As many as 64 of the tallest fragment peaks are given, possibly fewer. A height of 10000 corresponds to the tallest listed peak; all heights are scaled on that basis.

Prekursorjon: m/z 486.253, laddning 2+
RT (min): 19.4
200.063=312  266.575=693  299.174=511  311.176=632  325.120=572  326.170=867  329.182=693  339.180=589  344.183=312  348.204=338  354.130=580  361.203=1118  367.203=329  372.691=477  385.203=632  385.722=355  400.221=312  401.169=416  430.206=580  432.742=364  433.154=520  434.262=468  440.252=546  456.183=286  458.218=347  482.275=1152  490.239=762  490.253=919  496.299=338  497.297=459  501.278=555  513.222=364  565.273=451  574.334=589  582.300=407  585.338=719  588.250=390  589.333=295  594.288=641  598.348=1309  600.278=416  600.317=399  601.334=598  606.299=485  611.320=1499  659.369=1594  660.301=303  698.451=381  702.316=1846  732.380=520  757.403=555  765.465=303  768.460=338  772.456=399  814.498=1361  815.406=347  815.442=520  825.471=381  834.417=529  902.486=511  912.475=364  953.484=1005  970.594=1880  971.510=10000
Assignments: 361.20 = y2+, 490.24 = y3+, 702.32 = y5+, 815.41 = y6+, 482.28 = b4+, 611.32 = b5+, 588.25 = y4-NH3+, 594.29 = b5-NH3+, 971.51 = precursor+
Best hit: RIPDEWR [90%]
Modifications: none
Formula: C43H66N14O12
Monoisotopic mass: 970.4985 Da
Explained intensity: 36%
Bond coverage: 4 of 6
From protein: Uncharacterized protein (BruAb1_1686, Q57BH9)
Protein positions: 137-143
Precursor neutral mass: 970.491 Da
Order not fixed by the main ion series: P3-D4, W6-R7

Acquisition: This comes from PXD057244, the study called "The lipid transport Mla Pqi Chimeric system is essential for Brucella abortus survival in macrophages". The sample derives from Brucella abortus. Sample details: material: cell lysate; extract: Strep-tag affinity pull-down of MpcA (MagStrep XT beads). The protease here was trypsin. Measurements were performed with timsTOF Pro as the instrument.